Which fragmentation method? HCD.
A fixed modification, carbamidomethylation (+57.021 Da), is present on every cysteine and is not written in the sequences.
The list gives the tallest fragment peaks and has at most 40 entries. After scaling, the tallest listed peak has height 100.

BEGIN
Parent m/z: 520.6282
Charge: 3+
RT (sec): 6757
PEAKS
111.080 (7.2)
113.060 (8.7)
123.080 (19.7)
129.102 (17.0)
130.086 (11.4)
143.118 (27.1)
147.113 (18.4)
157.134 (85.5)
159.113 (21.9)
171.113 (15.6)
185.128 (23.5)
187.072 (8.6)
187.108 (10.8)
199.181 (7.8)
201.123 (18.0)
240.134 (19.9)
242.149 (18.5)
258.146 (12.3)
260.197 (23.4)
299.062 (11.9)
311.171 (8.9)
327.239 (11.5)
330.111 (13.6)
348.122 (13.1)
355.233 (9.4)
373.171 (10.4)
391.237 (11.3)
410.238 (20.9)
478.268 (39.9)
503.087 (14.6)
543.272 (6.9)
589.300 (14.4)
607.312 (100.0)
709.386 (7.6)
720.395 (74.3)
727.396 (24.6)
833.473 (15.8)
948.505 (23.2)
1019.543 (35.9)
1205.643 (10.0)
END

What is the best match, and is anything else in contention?
AIGLSVADLIESMLK
Match confidence: 99%

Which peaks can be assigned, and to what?
y1 147.113, y2 260.197, y3 391.237, y4 478.268, y5 607.312, y6 720.395, y7 833.473, y8 948.505, y9 1019.543, y11 1205.643, b2 185.128, b3 242.149, b4 355.233, b8 727.396, y1-H2O 129.102, y1-NH3 130.086, y5-H2O 589.300, b8-H2O 709.386, a2 157.134, a4 327.239, internal-IG-CO 143.118, internal-SV-CO 159.113, internal-IG 171.113, internal-AD 187.072, internal-SV 187.108, internal-LS 201.123, internal-GLS-H2O 240.134, internal-GLS 258.146, internal-ESM-H2O 330.111, internal-ESM 348.122, internal-SVAD 373.171

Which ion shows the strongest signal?
Ion y5 is the peak at m/z 607.312: the last 5 residues (ESMLK), charge 1+.

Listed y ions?
y1, y2, y3, y4, y5, y6, y7, y8, y9 and y11.